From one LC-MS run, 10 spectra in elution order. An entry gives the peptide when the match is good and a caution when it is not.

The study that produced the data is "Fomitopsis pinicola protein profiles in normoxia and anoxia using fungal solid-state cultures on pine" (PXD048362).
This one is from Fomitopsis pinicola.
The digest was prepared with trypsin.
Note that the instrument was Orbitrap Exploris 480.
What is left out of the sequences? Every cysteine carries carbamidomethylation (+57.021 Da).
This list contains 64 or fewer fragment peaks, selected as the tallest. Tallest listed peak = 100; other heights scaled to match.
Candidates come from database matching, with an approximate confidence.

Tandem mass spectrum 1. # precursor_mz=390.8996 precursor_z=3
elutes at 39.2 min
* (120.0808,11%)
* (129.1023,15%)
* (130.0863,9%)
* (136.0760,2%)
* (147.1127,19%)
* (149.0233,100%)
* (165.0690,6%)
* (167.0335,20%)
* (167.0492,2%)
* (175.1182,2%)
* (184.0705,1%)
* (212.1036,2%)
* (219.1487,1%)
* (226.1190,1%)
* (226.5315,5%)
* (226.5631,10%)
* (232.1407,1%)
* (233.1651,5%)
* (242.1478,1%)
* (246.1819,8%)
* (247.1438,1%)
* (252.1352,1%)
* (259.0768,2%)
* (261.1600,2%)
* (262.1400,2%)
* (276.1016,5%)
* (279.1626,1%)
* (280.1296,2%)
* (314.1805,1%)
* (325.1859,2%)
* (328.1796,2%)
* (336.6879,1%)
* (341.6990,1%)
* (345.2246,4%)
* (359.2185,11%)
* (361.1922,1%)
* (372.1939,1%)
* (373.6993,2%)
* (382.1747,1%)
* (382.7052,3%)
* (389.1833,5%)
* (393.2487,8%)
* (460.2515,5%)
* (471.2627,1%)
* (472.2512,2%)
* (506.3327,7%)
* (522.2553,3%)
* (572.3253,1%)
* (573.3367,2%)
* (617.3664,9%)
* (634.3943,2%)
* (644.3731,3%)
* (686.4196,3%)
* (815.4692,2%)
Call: INKELIDLGR
Chance of being right: 90%
Matched intensity: 6%
Source protein: E2 ubiquitin-conjugating enzyme (DAEQUDRAFT_727066, A0A165Q974)
Peak annotations:
* (120.0808,11%) = ?
* (129.1023,15%) = ?
* (130.0863,9%) = ?
* (136.0760,2%) = ?
* (147.1127,19%) = ?
* (149.0233,100%) = ?
* (165.0690,6%) = ?
* (167.0335,20%) = ?
* (167.0492,2%) = ?
* (175.1182,2%) = y1
* (184.0705,1%) = ?
* (212.1036,2%) = ?
* (219.1487,1%) = ?
* (226.1190,1%) = ?
* (226.5315,5%) = ?
* (226.5631,10%) = ?
* (232.1407,1%) = y2
* (233.1651,5%) = ?
* (242.1478,1%) = ?
* (246.1819,8%) = ?
* (247.1438,1%) = ?
* (252.1352,1%) = ?
* (259.0768,2%) = ?
* (261.1600,2%) = ?
* (262.1400,2%) = ?
* (276.1016,5%) = ?
* (279.1626,1%) = ?
* (280.1296,2%) = ?
* (314.1805,1%) = ?
* (325.1859,2%) = ?
* (328.1796,2%) = ?
* (336.6879,1%) = ?
* (341.6990,1%) = ?
* (345.2246,4%) = y3
* (359.2185,11%) = ?
* (361.1922,1%) = ?
* (372.1939,1%) = ?
* (373.6993,2%) = ?
* (382.1747,1%) = ?
* (382.7052,3%) = ?
* (389.1833,5%) = ?
* (393.2487,8%) = ?
* (460.2515,5%) = y4
* (471.2627,1%) = ?
* (472.2512,2%) = ?
* (506.3327,7%) = ?
* (522.2553,3%) = ?
* (572.3253,1%) = ?
* (573.3367,2%) = y5
* (617.3664,9%) = ?
* (634.3943,2%) = ?
* (644.3731,3%) = ?
* (686.4196,3%) = y6
* (815.4692,2%) = y7

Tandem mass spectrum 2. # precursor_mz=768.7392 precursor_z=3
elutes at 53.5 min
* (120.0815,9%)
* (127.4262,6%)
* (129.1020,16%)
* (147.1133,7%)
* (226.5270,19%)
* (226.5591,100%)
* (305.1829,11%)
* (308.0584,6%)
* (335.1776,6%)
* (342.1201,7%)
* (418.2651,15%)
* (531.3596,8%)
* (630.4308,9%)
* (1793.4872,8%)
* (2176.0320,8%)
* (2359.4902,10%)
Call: KPLNNFQM[Oxidation]TENNNIVILSAK
Chance of being right: 90%
Matched intensity: 30%
Source protein: Fimbrin (FOMPIDRAFT_1026319, S8DKM7)
Peak annotations:
* (120.0815,9%) = F immonium
* (127.4262,6%) = ?
* (129.1020,16%) = y1-H2O
* (147.1133,7%) = y1
* (226.5270,19%) = ?
* (226.5591,100%) = ?
* (305.1829,11%) = y3
* (308.0584,6%) = ?
* (335.1776,6%) = ?
* (342.1201,7%) = ?
* (418.2651,15%) = y4
* (531.3596,8%) = y5
* (630.4308,9%) = y6
* (1793.4872,8%) = ?
* (2176.0320,8%) = ?
* (2359.4902,10%) = ?

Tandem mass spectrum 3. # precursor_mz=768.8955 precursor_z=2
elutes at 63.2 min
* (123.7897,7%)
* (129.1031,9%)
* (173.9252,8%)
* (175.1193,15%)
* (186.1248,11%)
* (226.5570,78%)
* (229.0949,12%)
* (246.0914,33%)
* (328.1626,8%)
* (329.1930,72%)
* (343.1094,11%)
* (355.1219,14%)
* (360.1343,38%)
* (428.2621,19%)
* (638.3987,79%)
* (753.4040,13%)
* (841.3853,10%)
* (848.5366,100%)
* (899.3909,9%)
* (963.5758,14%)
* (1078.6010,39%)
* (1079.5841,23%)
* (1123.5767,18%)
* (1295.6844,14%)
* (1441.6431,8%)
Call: MNNVDDPIPIVPGR
Chance of being right: 99%
Matched intensity: 66%
Peak annotations:
* (123.7897,7%) = ?
* (129.1031,9%) = ?
* (173.9252,8%) = ?
* (175.1193,15%) = y1
* (186.1248,11%) = ?
* (226.5570,78%) = ?
* (229.0949,12%) = internal NN
* (246.0914,33%) = b2
* (328.1626,8%) = internal NNV
* (329.1930,72%) = y3
* (343.1094,11%) = b3-NH3
* (355.1219,14%) = ?
* (360.1343,38%) = b3
* (428.2621,19%) = y4
* (638.3987,79%) = y6
* (753.4040,13%) = ?
* (841.3853,10%) = ?
* (848.5366,100%) = y8
* (899.3909,9%) = b8
* (963.5758,14%) = ?
* (1078.6010,39%) = y10
* (1079.5841,23%) = ?
* (1123.5767,18%) = ?
* (1295.6844,14%) = ?
* (1441.6431,8%) = ?

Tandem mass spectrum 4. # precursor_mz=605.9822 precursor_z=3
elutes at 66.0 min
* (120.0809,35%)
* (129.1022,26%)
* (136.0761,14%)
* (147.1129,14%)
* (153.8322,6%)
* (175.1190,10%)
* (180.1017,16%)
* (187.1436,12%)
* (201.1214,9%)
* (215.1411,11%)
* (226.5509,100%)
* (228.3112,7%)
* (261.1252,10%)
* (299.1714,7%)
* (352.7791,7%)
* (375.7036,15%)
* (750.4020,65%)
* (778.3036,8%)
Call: LM[Oxidation]GFVGFANLPNQVHR
Chance of being right: 60%
Peak annotations:
* (120.0809,35%) = F immonium
* (129.1022,26%) = ?
* (136.0761,14%) = ?
* (147.1129,14%) = ?
* (153.8322,6%) = ?
* (175.1190,10%) = y1
* (180.1017,16%) = ?
* (187.1436,12%) = ?
* (201.1214,9%) = ?
* (215.1411,11%) = ?
* (226.5509,100%) = ?
* (228.3112,7%) = ?
* (261.1252,10%) = b2
* (299.1714,7%) = internal ANL
* (352.7791,7%) = ?
* (375.7036,15%) = y6++
* (750.4020,65%) = y6
* (778.3036,8%) = ?

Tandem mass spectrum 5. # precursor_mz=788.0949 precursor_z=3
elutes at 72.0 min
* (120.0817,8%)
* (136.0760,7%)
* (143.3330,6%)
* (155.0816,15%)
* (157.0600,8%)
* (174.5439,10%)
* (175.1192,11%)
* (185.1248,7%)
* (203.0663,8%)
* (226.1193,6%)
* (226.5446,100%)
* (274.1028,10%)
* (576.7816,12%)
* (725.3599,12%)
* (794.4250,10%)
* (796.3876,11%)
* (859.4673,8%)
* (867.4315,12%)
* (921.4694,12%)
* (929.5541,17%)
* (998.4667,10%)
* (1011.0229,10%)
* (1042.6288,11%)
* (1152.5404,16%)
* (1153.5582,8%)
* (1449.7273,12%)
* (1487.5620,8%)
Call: APVAVVHLAALPAPGMAASSTQFR
Chance of being right: 90%
Matched intensity: 35%
Source protein: NAD-binding protein (FOMPIDRAFT_50484, S8F9A1)
Peak annotations:
* (120.0817,8%) = F immonium
* (136.0760,7%) = ?
* (143.3330,6%) = ?
* (155.0816,15%) = ?
* (157.0600,8%) = ?
* (174.5439,10%) = ?
* (175.1192,11%) = y1
* (185.1248,7%) = ?
* (203.0663,8%) = ?
* (226.1193,6%) = internal APG
* (226.5446,100%) = ?
* (274.1028,10%) = ?
* (576.7816,12%) = y11++
* (725.3599,12%) = y6
* (794.4250,10%) = ?
* (796.3876,11%) = y7
* (859.4673,8%) = ?
* (867.4315,12%) = y8
* (921.4694,12%) = ?
* (929.5541,17%) = b10
* (998.4667,10%) = y9
* (1011.0229,10%) = ?
* (1042.6288,11%) = b11
* (1152.5404,16%) = y11
* (1153.5582,8%) = ?
* (1449.7273,12%) = ?
* (1487.5620,8%) = ?

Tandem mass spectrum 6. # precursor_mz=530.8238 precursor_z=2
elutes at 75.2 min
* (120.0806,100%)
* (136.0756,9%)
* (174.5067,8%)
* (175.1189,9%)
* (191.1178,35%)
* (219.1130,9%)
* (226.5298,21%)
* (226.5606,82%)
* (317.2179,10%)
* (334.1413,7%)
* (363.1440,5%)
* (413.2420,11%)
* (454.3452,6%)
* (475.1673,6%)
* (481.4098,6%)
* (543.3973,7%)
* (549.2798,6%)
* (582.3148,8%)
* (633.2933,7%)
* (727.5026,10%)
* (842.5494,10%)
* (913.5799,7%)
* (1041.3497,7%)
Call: FADAILLAVK
Chance of being right: 99%
Matched intensity: 53%
Peak annotations:
* (120.0806,100%) = F immonium
* (136.0756,9%) = ?
* (174.5067,8%) = ?
* (175.1189,9%) = ?
* (191.1178,35%) = a2
* (219.1130,9%) = b2
* (226.5298,21%) = ?
* (226.5606,82%) = ?
* (317.2179,10%) = y3
* (334.1413,7%) = b3
* (363.1440,5%) = ?
* (413.2420,11%) = internal DAIL
* (454.3452,6%) = ?
* (475.1673,6%) = ?
* (481.4098,6%) = ?
* (543.3973,7%) = y5
* (549.2798,6%) = ?
* (582.3148,8%) = ?
* (633.2933,7%) = ?
* (727.5026,10%) = y7
* (842.5494,10%) = y8
* (913.5799,7%) = y9
* (1041.3497,7%) = ?

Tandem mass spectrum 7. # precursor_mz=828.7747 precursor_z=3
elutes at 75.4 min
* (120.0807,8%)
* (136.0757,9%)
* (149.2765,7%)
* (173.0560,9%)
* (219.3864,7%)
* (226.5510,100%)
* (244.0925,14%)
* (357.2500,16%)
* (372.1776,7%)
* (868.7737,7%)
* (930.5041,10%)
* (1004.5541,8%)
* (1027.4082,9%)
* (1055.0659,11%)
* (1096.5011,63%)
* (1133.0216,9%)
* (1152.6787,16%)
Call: IEEIVKDIVLHVPSSFNSQSSR
Chance of being right: 60%
Peak annotations:
* (120.0807,8%) = F immonium
* (136.0757,9%) = ?
* (149.2765,7%) = ?
* (173.0560,9%) = ?
* (219.3864,7%) = ?
* (226.5510,100%) = ?
* (244.0925,14%) = ?
* (357.2500,16%) = ?
* (372.1776,7%) = b3
* (868.7737,7%) = ?
* (930.5041,10%) = ?
* (1004.5541,8%) = b18++
* (1027.4082,9%) = ?
* (1055.0659,11%) = ?
* (1096.5011,63%) = y10
* (1133.0216,9%) = ?
* (1152.6787,16%) = b10

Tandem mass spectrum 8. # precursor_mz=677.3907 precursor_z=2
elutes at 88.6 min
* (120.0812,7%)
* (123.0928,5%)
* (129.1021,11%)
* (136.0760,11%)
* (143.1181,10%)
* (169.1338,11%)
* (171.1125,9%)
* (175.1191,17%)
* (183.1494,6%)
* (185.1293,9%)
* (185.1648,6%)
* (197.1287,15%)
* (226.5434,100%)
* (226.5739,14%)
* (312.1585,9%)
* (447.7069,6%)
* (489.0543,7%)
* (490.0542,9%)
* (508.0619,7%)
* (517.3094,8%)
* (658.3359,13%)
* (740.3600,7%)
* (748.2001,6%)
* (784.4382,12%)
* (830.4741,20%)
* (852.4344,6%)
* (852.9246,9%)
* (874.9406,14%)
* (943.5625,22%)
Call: VDPVIAELITGAR
Chance of being right: 90%
Matched intensity: 20%
Source protein: TOG domain-containing protein (FOMPIDRAFT_128315, S8DZQ3)
Peak annotations:
* (120.0812,7%) = ?
* (123.0928,5%) = ?
* (129.1021,11%) = ?
* (136.0760,11%) = ?
* (143.1181,10%) = ?
* (169.1338,11%) = ?
* (171.1125,9%) = ?
* (175.1191,17%) = y1
* (183.1494,6%) = ?
* (185.1293,9%) = ?
* (185.1648,6%) = ?
* (197.1287,15%) = ?
* (226.5434,100%) = ?
* (226.5739,14%) = ?
* (312.1585,9%) = b3
* (447.7069,6%) = ?
* (489.0543,7%) = ?
* (490.0542,9%) = ?
* (508.0619,7%) = ?
* (517.3094,8%) = y5
* (658.3359,13%) = ?
* (740.3600,7%) = ?
* (748.2001,6%) = ?
* (784.4382,12%) = ?
* (830.4741,20%) = y8
* (852.4344,6%) = ?
* (852.9246,9%) = ?
* (874.9406,14%) = ?
* (943.5625,22%) = y9

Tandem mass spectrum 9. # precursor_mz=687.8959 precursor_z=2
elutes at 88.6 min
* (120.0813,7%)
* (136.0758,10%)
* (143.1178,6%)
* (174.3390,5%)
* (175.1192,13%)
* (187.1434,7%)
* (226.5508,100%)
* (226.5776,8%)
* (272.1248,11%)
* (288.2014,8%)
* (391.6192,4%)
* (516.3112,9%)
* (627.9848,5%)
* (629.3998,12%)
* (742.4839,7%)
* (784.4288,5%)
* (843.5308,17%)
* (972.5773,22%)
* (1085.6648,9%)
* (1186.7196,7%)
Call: TSTLETILVEIR
Chance of being right: 99%
Matched intensity: 42%
Source protein: UBC core domain-containing protein (FOMPIDRAFT_1145863, S8E8P4)
Peak annotations:
* (120.0813,7%) = ?
* (136.0758,10%) = ?
* (143.1178,6%) = ?
* (174.3390,5%) = ?
* (175.1192,13%) = y1
* (187.1434,7%) = ?
* (226.5508,100%) = ?
* (226.5776,8%) = ?
* (272.1248,11%) = b3-H2O
* (288.2014,8%) = y2
* (391.6192,4%) = ?
* (516.3112,9%) = y4
* (627.9848,5%) = ?
* (629.3998,12%) = y5
* (742.4839,7%) = y6
* (784.4288,5%) = ?
* (843.5308,17%) = y7
* (972.5773,22%) = y8
* (1085.6648,9%) = y9
* (1186.7196,7%) = y10

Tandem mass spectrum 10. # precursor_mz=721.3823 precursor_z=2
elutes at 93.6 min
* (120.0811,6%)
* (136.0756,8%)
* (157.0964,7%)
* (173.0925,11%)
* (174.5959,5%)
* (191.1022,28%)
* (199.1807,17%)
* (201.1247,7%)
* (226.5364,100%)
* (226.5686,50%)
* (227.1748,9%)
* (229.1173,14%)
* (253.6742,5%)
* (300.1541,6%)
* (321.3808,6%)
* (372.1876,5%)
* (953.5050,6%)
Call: LLGTYLYEVGAATA
Chance of being right: 60%
Peak annotations:
* (120.0811,6%) = ?
* (136.0756,8%) = Y immonium
* (157.0964,7%) = ?
* (173.0925,11%) = y2-H2O
* (174.5959,5%) = ?
* (191.1022,28%) = y2
* (199.1807,17%) = a2
* (201.1247,7%) = ?
* (226.5364,100%) = ?
* (226.5686,50%) = ?
* (227.1748,9%) = b2
* (229.1173,14%) = ?
* (253.6742,5%) = ?
* (300.1541,6%) = ?
* (321.3808,6%) = ?
* (372.1876,5%) = y5-H2O
* (953.5050,6%) = b8